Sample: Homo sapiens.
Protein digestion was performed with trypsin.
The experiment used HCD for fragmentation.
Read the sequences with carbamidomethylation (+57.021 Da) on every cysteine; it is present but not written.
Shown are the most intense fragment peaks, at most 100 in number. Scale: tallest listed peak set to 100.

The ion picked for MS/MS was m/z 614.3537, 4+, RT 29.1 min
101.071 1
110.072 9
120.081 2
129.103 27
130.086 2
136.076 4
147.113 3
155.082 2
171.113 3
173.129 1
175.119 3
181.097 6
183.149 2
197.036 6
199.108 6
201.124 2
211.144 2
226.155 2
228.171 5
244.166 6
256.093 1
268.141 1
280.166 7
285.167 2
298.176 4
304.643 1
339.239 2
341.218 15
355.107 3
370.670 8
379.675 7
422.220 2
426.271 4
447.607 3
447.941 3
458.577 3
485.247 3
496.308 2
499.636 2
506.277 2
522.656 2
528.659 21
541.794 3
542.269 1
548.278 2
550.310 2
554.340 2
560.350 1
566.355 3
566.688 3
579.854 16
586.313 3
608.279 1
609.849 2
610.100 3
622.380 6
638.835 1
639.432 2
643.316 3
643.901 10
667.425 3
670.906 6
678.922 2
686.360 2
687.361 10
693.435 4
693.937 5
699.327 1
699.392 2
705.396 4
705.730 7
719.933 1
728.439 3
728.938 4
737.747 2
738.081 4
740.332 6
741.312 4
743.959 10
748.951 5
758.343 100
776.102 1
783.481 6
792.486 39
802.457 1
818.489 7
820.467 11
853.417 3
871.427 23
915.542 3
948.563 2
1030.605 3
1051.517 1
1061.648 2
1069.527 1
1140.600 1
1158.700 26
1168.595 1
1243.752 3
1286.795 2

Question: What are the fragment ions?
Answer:
  101.07 a1
  129.10 y1-H2O
  130.09 y1-NH3
  147.11 y1
  171.11 y3++
  173.13 int. TV-CO
  181.10 int. PT-H2O
  183.15 int. IP-CO
  199.11 int. PT
  201.12 int. TV
  211.14 int. IP
  226.16 y2-H2O
  228.17 int. VK
  244.17 y2
  268.14 b2-NH3
  280.17 int. PTV-H2O
  285.17 b2
  298.18 int. PTV
  339.24 int. KPL
  341.22 y3
  370.67 b7-H2O++
  379.68 b7++
  426.27 int. PTVK
  485.25 b4
  496.31 y13+++
  528.66 y14+++
  542.27 b5
  566.36 y15+++
  566.69 y15+++ 13C
  579.85 y10++
  609.85 precursor-H2O++++
  610.10 precursor-NH3++++
  643.32 b6
  643.90 y11++
  693.44 y12++
  693.94 y12++ 13C
  705.40 b19+++
  705.73 b19+++ 13C
  737.75 b20+++
  738.08 b20+++ 13C
  740.33 b7-H2O
  741.31 b7-NH3
  743.96 y13++
  758.34 b7
  783.48 y14-H2O++
  792.49 y14++
  802.46 y7-H2O
  820.47 y7
  853.42 b8-H2O
  871.43 b8
  948.56 y8
  1051.52 b10-H2O
  1061.65 y9
  1069.53 b10
  1140.60 a11
  1158.70 y10
  1168.60 b11
  1286.80 y11

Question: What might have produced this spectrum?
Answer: QRAEGTDIPTVKPLKPRPEPPK 0.99

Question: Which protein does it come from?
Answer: Zinc finger C2HC domain-containing protein 1A (ZC2HC1A, Q96GY0), residues 54 to 75.

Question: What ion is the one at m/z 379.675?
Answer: The signal at m/z 379.675 corresponds to b7++, namely the first 7 residues (QRAEGTD), charge 2+.

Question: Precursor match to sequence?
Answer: +4.2 ppm, based on a calculated m/z of 614.3511.

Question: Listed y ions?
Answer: y1, y2, y3, y7, y8, y9, y10, y11, y12, y13, y14 and y15.